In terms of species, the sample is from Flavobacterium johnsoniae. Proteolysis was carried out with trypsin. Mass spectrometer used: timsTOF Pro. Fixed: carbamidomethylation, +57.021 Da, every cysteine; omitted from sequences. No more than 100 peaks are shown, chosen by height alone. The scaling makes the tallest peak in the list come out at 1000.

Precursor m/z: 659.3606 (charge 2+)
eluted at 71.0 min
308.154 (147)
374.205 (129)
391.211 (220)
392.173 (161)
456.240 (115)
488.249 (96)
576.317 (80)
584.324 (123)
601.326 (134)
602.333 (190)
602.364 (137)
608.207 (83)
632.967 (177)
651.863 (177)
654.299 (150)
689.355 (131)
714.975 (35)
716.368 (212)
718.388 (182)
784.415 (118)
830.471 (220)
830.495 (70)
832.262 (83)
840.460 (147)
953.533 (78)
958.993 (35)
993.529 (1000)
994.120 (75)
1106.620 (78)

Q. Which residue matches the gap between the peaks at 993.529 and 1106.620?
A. Taking the difference yields 113.091, in agreement with leucine or isoleucine (L/I), residue mass 113.084.

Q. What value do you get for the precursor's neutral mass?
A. M = (m/z − 1.00728) × 2 = 1316.707 Da.

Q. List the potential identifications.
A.
1. NPLYLDLVASGR - good, 90%
2. NPLYIDLVASGR - speculative, 10%
These differ only by I and L, which have the same mass.

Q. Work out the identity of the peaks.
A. y6 at 602.36, y8 at 830.47, y9 at 993.53, y10 at 1106.62, y11 2+ at 602.33, b4 at 488.25, b5 at 601.33, b6 at 716.37, b3-NH3 at 308.15, internal-PLY at 374.21

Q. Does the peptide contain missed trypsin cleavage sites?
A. Zero missed sites.